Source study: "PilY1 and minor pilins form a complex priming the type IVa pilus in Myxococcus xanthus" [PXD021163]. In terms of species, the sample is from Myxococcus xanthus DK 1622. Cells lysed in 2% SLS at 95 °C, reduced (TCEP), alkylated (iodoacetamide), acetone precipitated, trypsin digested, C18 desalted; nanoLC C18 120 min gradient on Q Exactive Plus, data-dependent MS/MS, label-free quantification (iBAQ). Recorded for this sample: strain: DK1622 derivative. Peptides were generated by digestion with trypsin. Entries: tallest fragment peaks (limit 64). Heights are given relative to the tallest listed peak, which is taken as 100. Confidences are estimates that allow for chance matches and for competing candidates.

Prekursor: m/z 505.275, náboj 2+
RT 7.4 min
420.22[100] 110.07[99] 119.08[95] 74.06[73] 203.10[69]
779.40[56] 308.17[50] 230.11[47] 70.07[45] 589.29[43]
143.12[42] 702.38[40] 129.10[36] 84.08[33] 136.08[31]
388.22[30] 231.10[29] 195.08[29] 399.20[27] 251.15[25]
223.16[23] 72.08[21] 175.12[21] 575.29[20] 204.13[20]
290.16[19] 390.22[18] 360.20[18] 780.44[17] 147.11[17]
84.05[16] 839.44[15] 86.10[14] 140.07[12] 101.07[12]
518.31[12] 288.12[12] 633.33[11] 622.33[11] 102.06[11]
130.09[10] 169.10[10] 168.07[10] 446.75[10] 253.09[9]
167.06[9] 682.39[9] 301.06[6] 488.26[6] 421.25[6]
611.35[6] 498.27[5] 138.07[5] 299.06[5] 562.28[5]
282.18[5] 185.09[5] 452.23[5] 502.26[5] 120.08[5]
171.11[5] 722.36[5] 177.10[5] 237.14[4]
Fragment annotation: 147.11 is y1+ +K; 204.13 is y2+ +G; 388.22 is y4+ +PS; 502.26 is y5+ +N; 589.29 is y6+ +S; 702.38 is y7+ +I; 839.44 is y8+ +H; 420.22 is y8++; 171.11 is b2+ +AV; 308.17 is b3+ +H; 421.25 is b4+ +I; 622.33 is b6+ +SN; 129.10 is y1-H2O+; 130.09 is y1-NH3+; 290.16 is b3-H2O+; 143.12 is a2+; 185.09 is int. PS; 223.16 is int. HI-CO; 237.14 is int. VH; 251.15 is int. HI; 452.23 is int. HISN; 70.07 is Imm-P; 72.08 is Imm-V; 84.08 is Imm-K-NH3; 86.10 is Imm-L/I; 110.07 is Imm-H
Best match: AVHISNPSGK [99%]
Modified residues: none; Theoretical neutral mass: 1008.5352 Da; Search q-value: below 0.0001; Protein: Uncharacterized protein (MXAN_2674, Q1D8Y2)
Another precursor seems to contribute: TEGFSQGQR (2+, m/z 505.24): 175.12 is y1+; 231.10 is b2+; 288.12 is b3+; 360.20 is y3+; 575.29 is y5+; 722.36 is y6+